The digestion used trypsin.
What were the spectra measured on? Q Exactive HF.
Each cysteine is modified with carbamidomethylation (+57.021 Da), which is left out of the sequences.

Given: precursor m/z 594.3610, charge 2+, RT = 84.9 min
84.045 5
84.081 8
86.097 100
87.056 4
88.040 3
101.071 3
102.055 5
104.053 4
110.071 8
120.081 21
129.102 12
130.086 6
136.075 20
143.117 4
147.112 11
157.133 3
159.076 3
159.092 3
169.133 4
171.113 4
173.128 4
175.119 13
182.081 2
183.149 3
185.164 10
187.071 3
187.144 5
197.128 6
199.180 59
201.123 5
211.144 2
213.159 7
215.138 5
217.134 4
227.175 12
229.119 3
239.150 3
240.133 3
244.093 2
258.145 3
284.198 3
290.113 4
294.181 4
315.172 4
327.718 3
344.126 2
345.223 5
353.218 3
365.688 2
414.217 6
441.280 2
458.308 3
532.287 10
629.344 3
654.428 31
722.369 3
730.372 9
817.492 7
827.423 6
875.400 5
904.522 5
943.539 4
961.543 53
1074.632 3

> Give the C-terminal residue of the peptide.
Arginine (R).

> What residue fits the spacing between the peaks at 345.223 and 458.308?
Observed 113.085, residue mass 113.084, matched to leucine or isoleucine (L/I).

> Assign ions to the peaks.
175.119 -> y1 | 345.223 -> y3 | 458.308 -> y4 | 654.428 -> y6 | 327.718 -> y6^2+ | 817.492 -> y7 | 904.522 -> y8 | 961.543 -> y9 | 1074.632 -> y10 | 227.175 -> b2 | 284.198 -> b3 | 441.280 -> y4-NH3 | 943.539 -> y9-H2O | 353.218 -> b4-H2O | 199.180 -> a2 | 143.117 -> int(IG-CO) | 169.133 -> int(PV-CO) | 171.113 -> int(IG) | 185.164 -> int(VI-CO) | 197.128 -> int(PV) | 213.159 -> int(VI) | 240.133 -> int(IGS-H2O) | 258.145 -> int(IGS) | 86.097 -> immonium L/I | 136.075 -> immonium Y

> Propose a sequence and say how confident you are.
LIGSYPVIGIR 99%

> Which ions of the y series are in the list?
y1, y3, y4, y6, y7, y8, y9 and y10.

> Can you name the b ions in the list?
b2 and b3.

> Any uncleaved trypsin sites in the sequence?
No missed cleavages.

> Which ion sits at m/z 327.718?
m/z 327.718 = y6^2+; the last 6 residues (PVIGIR), charge 2+.